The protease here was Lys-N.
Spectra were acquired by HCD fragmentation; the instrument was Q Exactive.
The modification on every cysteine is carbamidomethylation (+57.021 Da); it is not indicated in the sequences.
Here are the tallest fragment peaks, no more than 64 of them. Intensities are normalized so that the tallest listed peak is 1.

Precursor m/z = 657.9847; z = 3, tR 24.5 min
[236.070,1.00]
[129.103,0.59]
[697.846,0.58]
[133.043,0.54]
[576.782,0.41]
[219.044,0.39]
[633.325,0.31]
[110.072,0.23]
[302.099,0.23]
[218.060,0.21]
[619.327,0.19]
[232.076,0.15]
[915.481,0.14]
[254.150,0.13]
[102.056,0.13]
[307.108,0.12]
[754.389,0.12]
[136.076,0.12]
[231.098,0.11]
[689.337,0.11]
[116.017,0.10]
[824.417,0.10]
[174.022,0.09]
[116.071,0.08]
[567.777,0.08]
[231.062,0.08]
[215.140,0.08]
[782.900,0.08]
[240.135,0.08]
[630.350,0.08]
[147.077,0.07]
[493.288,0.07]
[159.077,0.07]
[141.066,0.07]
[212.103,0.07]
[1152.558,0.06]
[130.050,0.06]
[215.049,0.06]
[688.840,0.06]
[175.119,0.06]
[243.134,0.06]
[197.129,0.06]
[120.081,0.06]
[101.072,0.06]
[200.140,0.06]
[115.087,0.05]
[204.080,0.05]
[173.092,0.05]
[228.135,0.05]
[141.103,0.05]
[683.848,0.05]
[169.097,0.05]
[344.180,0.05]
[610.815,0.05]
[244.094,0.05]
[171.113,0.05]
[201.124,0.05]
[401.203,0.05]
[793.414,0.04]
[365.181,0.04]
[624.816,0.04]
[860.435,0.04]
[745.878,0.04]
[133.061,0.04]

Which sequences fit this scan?
* KAGVHHYTGSNIELGTACG [99%]

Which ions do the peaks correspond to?
236.070	y2
697.846	b13^2+
133.043	C(cam) immonium
576.782	b11^2+
633.325	b12^2+
110.072	H immonium
218.060	y2-H2O
232.076	int. AC
102.056	E immonium
307.108	y3
754.389	b14^2+
136.076	Y immonium
689.337	b13-NH3^2+
824.417	b16-H2O^2+
567.777	b11-H2O^2+
215.140	int. IE-CO
782.900	b15^2+
240.135	b3-NH3
630.350	b6
493.288	b5
159.077	int. TG
141.066	int. TG-H2O
1152.558	b11
688.840	b13-H2O^2+
243.134	int. IE
200.140	b2
204.080	int. AC-CO
173.092	int. TA
228.135	int. NI
171.113	int. LG
401.203	int. ELGT
793.414	b7
624.816	b12-NH3^2+
860.435	b17-NH3^2+
745.878	b14-NH3^2+

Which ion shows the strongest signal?
The signal at m/z 236.070 corresponds to y2, namely the last 2 residues (CG), charge 1+.